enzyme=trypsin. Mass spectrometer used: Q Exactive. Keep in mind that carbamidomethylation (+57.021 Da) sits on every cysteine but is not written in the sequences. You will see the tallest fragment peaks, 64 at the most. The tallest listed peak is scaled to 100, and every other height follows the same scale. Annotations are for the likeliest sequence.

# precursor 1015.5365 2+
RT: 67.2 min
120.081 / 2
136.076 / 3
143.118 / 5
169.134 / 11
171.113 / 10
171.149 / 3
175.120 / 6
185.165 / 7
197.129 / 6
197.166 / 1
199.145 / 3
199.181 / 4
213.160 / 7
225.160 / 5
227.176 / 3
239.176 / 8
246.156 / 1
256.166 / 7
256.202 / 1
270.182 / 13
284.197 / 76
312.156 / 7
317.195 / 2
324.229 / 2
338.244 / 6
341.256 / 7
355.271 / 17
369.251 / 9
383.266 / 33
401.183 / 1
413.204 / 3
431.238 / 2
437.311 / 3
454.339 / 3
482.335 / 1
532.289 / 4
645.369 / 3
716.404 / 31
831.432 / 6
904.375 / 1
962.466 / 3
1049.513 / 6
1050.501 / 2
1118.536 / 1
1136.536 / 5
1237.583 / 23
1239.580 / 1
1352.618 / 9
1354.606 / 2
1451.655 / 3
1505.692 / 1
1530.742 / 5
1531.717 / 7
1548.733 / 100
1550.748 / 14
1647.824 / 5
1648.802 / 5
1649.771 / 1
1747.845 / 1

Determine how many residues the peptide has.
Peptide length = 20 residues.

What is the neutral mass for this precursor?
By the relation M = (m/z − 1.00728) × 2, M is 2029.058 Da.

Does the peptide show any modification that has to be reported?
Modifications to report: none.

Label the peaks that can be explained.
mz,ion
175.120,y1 +R
246.156,y2 +A
317.195,y3 +A
431.238,y4 +N
532.289,y5 +T
645.369,y6 +I
716.404,y7 +A
831.432,y8 +D
962.466,y9 +M
1049.513,y10 +S
1136.536,y11 +S
1237.583,y12 +T
1352.618,y13 +D
1548.733,y15 +PV
1647.824,y16 +V
171.113,b2 +GL
284.197,b3 +I
383.266,b4 +V
482.335,b5 +V
1118.536,y11-H2O
1530.742,y15-H2O
1531.717,y15-NH3
143.118,a2
256.202,a3
355.271,a4
454.339,a5
169.134,VP-CO internal
171.149,VV-CO internal
185.165,IV-CO internal
197.129,VP internal
199.145,VV internal
199.181,LI-CO internal
213.160,IV internal
227.176,LI internal
312.156,PVD internal
413.204,PVDT internal

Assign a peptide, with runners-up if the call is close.
GLIVVPVDTSSMDAITNAAR (firm)

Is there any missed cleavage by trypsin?
No.

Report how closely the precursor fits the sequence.
By calculation the m/z is 1015.5330, which means an error of +3.5 ppm.

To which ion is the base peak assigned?
The peak at m/z 1548.733 is assigned to y15, which represents the last 15 residues (PVDTSSMDAITNAAR), charge 1+.

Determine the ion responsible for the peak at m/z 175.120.
The peak at m/z 175.120 is the ion y1, which here means the last residue (R), charge 1+.